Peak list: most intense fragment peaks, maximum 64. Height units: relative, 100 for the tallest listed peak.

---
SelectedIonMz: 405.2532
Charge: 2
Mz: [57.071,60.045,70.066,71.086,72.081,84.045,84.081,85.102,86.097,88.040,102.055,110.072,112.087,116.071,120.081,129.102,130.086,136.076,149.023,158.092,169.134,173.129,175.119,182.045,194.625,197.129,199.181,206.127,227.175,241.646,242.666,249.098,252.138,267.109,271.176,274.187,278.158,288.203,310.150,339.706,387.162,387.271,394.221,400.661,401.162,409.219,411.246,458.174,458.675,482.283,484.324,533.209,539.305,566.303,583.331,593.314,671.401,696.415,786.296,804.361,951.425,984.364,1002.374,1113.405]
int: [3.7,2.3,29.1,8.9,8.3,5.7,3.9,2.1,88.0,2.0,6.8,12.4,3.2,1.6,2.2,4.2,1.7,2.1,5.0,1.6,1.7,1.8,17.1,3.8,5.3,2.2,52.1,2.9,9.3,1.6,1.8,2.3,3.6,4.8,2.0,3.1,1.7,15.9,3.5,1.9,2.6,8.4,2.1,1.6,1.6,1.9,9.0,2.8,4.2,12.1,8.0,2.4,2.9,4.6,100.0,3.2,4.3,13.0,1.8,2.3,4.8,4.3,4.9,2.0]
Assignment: LITAHVR
Certainty: almost certain
PTMs: none; Calculated mass: 808.4919 Da; Precursor error: -0.1 ppm; Explained intensity: 64%; Cleavages seen: 6 of 6; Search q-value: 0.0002; Organism: Nitrososphaera viennensis; Precursor neutral mass: 808.492 Da; Order taken from the database: none
Annotated peaks: 72.081: immonium V, 86.097: immonium L/I, 110.072: immonium H, 112.087: immonium R-NH3, 158.092: y1-NH3, 175.119: y1, 199.181: a2, 227.175: b2, 241.646: y4²⁺, 274.187: y2, 310.150: internal TAH, 339.706: y6-H2O²⁺, 394.221: y3-NH3, 409.219: internal TAHV, 411.246: y3, 482.283: y4, 566.303: y5-NH3, 583.331: y5, 696.415: y6

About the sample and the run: Species sampled: Nitrososphaera viennensis EN76. Experimental condition: strain: EN76; material: membrane fraction; medium: freshwater medium with ammonium chloride and pyruvate; setting: continuous bioreactor culture; extract: n-dodecyl-beta-D-maltoside solubilised membrane proteins, gel bands. The digestion used trypsin. The instrument used was Q Exactive HF. Note that fragments of known charge are reported as if singly charged.